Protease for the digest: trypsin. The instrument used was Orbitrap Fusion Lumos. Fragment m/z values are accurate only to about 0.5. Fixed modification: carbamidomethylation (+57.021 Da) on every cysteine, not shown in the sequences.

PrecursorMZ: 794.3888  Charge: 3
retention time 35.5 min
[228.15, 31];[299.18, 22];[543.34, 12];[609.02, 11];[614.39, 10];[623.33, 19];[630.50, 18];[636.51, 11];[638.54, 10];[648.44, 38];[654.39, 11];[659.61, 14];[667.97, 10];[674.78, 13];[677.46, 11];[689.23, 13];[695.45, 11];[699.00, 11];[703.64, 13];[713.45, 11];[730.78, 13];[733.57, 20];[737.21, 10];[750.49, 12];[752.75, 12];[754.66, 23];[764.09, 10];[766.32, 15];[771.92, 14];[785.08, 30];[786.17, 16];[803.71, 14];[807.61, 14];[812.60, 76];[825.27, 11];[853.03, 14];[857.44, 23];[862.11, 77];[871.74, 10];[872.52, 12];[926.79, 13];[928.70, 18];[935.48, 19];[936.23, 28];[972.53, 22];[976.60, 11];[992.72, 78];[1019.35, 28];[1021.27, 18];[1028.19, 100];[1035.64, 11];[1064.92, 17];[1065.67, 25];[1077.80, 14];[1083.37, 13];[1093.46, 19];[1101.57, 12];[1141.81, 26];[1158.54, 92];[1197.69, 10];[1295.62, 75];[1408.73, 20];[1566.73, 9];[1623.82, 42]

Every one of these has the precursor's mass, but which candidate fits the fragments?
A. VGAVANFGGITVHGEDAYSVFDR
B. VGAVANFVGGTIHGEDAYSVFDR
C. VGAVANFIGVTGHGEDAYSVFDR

B

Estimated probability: 99%
Peak labels: [(228.15, "b3"), (623.33, "y5"), (648.44, "y11^2"), (812.60, "y15^2"), (853.03, "y16-18^2"), (857.44, "y7"), (862.11, "y16^2"), (872.52, "b10"), (935.48, "y17^2"), (972.53, "y8"), (992.72, "y18^2"), (1028.19, "y19^2"), (1077.80, "y20^2"), (1101.57, "y9"), (1141.81, "y22^2"), (1158.54, "y10"), (1295.62, "y11"), (1408.73, "y12"), (1566.73, "y14"), (1623.82, "y15")]